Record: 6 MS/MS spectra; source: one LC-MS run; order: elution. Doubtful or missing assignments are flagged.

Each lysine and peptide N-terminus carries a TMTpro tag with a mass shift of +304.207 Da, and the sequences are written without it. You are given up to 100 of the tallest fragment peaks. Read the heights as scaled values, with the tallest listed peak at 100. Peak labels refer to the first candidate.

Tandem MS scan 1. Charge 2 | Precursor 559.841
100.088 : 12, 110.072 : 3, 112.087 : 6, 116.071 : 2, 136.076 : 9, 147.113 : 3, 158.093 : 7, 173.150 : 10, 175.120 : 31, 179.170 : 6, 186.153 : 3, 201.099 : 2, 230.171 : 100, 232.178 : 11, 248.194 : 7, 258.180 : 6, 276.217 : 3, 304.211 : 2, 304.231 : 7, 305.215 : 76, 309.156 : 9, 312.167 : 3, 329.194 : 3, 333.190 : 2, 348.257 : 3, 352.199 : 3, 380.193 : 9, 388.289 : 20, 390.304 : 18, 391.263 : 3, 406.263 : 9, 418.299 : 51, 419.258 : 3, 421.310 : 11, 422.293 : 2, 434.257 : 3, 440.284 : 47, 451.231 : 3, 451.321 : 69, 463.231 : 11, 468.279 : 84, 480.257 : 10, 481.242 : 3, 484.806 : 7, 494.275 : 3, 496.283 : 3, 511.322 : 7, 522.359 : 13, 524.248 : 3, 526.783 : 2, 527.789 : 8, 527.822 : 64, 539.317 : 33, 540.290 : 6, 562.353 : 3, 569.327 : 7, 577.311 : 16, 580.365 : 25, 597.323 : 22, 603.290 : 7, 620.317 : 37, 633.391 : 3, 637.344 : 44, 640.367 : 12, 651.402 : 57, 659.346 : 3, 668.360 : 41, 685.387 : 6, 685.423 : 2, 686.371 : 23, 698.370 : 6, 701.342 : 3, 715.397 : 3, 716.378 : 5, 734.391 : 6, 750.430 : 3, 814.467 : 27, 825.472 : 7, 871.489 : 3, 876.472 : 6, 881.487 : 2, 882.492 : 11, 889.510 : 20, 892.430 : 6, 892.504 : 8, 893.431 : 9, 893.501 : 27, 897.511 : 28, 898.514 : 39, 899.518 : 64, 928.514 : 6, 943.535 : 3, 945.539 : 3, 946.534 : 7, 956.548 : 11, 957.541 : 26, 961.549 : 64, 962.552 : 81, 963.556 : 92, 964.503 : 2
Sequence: unassigned

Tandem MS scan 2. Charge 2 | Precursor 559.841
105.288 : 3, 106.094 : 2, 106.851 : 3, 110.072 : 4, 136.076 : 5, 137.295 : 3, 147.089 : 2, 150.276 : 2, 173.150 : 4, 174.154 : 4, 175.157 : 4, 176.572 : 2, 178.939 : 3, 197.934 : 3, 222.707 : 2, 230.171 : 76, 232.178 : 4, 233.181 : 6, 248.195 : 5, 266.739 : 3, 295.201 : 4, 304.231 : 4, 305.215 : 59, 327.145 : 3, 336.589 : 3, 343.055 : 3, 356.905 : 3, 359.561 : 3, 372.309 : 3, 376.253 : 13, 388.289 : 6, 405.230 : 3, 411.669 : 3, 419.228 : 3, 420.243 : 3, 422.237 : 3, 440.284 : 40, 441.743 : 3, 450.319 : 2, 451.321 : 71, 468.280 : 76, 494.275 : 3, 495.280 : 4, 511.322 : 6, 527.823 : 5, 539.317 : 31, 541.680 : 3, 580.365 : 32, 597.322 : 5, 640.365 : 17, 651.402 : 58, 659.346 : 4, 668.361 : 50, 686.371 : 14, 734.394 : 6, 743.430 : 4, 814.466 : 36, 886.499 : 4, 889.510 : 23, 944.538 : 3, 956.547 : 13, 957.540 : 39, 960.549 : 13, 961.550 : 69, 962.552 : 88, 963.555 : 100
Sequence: no peptide assigned

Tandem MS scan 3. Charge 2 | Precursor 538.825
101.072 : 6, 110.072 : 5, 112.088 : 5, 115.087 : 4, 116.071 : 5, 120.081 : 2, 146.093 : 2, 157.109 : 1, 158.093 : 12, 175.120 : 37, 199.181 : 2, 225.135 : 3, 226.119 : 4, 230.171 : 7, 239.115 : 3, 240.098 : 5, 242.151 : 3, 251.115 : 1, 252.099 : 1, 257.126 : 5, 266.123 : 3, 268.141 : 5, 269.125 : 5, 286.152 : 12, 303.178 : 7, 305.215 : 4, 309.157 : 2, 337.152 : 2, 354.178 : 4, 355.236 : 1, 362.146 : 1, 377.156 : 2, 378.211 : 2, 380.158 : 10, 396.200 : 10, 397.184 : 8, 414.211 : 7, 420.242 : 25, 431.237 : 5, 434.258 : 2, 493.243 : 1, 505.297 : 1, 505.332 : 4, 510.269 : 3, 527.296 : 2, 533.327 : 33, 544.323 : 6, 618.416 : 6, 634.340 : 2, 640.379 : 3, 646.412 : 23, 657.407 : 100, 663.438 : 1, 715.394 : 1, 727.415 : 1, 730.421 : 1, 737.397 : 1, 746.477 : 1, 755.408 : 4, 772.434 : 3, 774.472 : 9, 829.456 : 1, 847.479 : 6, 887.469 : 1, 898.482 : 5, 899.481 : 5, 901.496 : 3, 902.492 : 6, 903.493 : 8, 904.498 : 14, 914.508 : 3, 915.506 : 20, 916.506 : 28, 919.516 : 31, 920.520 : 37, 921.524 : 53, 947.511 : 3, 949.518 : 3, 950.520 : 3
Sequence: no reliable match

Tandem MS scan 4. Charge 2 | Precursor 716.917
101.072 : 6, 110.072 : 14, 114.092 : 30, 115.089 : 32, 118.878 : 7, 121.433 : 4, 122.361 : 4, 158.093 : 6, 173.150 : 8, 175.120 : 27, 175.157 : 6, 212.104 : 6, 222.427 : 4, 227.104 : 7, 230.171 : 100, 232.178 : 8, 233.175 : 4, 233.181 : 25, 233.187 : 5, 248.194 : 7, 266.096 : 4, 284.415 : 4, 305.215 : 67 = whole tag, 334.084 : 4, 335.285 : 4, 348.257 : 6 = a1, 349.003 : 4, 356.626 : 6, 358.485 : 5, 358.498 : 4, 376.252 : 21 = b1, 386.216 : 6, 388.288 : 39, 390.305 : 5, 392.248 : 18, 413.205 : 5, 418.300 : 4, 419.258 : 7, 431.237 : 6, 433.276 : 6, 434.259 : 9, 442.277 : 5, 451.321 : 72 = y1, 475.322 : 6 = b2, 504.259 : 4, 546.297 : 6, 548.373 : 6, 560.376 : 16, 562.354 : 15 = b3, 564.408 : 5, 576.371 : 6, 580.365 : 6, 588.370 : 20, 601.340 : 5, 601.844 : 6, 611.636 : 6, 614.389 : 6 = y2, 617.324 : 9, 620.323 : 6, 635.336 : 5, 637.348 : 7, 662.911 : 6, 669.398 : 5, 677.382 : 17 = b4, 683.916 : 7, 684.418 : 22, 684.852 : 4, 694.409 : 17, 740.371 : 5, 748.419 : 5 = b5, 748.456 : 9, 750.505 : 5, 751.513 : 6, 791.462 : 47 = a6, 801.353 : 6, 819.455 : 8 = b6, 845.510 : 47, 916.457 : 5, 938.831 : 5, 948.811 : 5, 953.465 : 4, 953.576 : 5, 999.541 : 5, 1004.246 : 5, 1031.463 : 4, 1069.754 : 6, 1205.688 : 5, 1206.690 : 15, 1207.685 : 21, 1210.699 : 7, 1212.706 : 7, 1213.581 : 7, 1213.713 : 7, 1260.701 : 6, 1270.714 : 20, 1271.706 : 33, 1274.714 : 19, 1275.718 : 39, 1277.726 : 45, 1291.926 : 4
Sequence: AVSDAAYK (more likely than not, 80%)

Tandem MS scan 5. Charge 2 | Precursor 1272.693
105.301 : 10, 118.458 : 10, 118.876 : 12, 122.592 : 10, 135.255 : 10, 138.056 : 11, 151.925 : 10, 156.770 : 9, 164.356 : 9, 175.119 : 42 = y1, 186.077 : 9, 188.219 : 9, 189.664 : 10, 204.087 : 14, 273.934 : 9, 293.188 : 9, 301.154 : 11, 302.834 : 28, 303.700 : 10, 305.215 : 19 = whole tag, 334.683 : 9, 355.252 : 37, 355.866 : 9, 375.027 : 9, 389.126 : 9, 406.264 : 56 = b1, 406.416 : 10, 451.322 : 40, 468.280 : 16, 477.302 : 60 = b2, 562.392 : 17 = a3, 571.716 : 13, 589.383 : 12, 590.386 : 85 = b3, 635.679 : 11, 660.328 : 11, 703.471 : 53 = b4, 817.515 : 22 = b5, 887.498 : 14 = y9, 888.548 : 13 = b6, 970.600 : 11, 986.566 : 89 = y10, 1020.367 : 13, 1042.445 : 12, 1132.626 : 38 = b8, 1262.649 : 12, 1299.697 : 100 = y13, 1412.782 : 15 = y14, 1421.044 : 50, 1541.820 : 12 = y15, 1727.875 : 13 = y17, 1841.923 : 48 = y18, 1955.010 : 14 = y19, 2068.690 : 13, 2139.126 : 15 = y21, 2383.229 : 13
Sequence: TALINADELPTDVASGEALLAR (highly likely, 90%)
Formula: C104[13C]7H187N27[15N]2O38 | Organism: Mus musculus | Order not shown by the fragments: P10-D12, A14-A21

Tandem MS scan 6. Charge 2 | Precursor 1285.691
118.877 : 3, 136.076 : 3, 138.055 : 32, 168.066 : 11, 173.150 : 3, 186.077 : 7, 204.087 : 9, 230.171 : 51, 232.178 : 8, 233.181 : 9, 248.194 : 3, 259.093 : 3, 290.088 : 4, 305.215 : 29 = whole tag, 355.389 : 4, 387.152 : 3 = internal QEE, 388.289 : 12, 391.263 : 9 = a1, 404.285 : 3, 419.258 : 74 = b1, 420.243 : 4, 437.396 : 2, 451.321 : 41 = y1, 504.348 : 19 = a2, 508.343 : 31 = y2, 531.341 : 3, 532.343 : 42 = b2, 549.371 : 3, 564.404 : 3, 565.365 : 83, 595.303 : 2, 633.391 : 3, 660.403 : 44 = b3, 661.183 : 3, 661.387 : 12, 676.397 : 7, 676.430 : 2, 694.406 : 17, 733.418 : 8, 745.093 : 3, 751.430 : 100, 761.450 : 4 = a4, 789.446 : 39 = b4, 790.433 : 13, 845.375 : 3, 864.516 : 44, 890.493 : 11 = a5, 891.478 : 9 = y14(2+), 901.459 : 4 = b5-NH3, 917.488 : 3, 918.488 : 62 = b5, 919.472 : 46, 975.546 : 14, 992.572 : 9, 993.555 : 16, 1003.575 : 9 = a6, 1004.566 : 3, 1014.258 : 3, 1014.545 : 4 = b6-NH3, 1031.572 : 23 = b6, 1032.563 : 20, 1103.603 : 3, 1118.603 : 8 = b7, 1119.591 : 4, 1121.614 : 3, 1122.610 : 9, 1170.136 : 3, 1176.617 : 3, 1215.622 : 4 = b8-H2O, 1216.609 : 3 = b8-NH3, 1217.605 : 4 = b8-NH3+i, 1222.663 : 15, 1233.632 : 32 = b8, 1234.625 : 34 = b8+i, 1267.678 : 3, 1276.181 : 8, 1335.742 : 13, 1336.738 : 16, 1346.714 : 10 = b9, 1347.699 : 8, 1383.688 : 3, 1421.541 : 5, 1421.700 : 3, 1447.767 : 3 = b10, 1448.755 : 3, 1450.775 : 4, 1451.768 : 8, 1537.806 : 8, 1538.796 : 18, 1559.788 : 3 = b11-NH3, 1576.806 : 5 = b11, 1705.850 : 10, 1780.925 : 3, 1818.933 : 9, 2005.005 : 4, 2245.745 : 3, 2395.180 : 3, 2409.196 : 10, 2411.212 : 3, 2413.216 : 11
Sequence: NLQEEISDLTEQLGSTGK (highly likely, 90%)
Formula: C97[13C]14H186N24[15N]4O40 | Organism: Mus musculus | Order not shown by the fragments: Q12-T16

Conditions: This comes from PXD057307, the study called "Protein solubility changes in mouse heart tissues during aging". The sample originates from Mus musculus. Tissue fractions run on short SDS gels, in-gel trypsin digestion, 18-plex TMT labeling, pooled, basic pH reverse phase fractionation, nano C18 90 min gradient, Q Exactive HF data-dependent acquisition with HCD. Recorded for this sample: material: heart tissue; fraction: 31. Peptides were generated by digestion with trypsin. The peptide ions were fragmented by HCD; the mass spectrometer was Q Exactive HF.